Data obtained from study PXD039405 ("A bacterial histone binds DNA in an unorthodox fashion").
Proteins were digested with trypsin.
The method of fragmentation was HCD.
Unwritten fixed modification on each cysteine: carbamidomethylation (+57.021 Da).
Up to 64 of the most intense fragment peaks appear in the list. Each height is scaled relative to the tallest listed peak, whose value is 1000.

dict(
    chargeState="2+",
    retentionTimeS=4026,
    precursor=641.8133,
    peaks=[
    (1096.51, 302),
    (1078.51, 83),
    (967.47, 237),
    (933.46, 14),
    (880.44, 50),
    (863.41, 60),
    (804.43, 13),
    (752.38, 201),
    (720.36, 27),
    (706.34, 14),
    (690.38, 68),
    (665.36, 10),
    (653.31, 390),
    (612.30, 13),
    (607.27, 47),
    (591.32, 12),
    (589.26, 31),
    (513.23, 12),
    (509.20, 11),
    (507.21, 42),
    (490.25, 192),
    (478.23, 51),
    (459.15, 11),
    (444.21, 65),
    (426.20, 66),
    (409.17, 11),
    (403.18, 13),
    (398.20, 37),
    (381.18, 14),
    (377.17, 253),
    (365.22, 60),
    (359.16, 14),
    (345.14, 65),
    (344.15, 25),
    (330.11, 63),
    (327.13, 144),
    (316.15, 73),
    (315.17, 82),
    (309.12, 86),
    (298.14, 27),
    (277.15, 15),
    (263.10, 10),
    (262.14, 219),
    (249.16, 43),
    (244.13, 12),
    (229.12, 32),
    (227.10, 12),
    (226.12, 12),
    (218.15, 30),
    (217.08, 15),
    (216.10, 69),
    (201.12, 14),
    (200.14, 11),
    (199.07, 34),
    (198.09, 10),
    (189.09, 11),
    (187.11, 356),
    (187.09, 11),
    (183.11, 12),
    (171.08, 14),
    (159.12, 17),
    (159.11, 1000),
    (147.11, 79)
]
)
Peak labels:
ion	m/z
y1	147.11
y2	262.14
y3	377.17
y4	490.25
y5	653.31
y6	752.38
y7	880.44
y8	967.47
y9	1096.51
b2	187.11
b3	316.15
b4	403.18
y2-H2O	244.13
y3-H2O	359.16
y7-NH3	863.41
y9-H2O	1078.51
b3-H2O	298.14
b5-H2O	513.23
b6-H2O	612.30
a2	159.11
internal-ES-CO	189.09
internal-SQ-H2O	198.09
internal-ES-H2O	199.07
internal-VE-CO	201.12
internal-SQ	216.10
internal-ES	217.08
internal-VE	229.12
internal-YI-CO	249.16
internal-YI	277.15
internal-SQV	315.17
internal-ESQ-H2O	327.13
internal-IDD	344.15
internal-ESQ	345.14
internal-VESQ	444.21
internal-SQVY	478.23
internal-YIDD	507.21
Putative IDs:
1) SVESQVYIDDK | 99%
PTMs: none
Error: +2.5 ppm
Explained intensity: 86%
Bonds covered: 9 of 10
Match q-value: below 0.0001
Neutral mass: 1281.612 Da
Stretches of unproven order: S1-V2
Likely co-fragmented peptide: EAM(+15.99)ENPEVFAK, 2+, precursor 640.79. Ions: y2 218.15, y3 365.22, y6 690.38, y7 804.43, y8 933.46